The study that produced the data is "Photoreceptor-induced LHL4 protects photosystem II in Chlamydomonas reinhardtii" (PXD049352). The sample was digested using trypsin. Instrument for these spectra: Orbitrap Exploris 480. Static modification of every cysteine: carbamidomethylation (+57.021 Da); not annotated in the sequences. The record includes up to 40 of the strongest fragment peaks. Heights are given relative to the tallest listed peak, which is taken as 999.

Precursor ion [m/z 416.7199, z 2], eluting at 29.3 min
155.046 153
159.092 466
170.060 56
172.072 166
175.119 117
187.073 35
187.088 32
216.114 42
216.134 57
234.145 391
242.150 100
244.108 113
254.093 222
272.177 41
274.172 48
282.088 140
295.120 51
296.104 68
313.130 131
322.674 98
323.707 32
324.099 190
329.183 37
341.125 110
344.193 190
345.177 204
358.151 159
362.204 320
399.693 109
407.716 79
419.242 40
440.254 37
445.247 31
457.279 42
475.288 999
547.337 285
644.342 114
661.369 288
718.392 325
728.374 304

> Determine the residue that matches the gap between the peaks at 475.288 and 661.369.
A residue mass of 186.079, that of tryptophan (W), matches the observed gap of 186.081.

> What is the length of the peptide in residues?
7 residues.

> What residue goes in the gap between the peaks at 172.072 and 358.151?
The two peaks differ by 186.079; this matches tryptophan (W), residue mass 186.079.

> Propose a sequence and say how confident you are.
NGWIQSK (prob. 99%)

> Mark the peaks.
b2-NH3 (155.046), imm. W (159.092), b2 (172.072), int. GW-CO (216.114), y2-H2O (216.134), y2 (234.145), int. IQ (242.150), int. GW (244.108), y5-NH3 2+ (322.674), int. IQS (329.183), b3-NH3 (341.125), y3-H2O (344.193), y3-NH3 (345.177), b3 (358.151), y3 (362.204), prec-H2O 2+ (407.716), y4-H2O (457.279), y4 (475.288), y5-NH3 (644.342), y5 (661.369), y6 (718.392)

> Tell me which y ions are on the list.
y2, y3, y4, y5 and y6.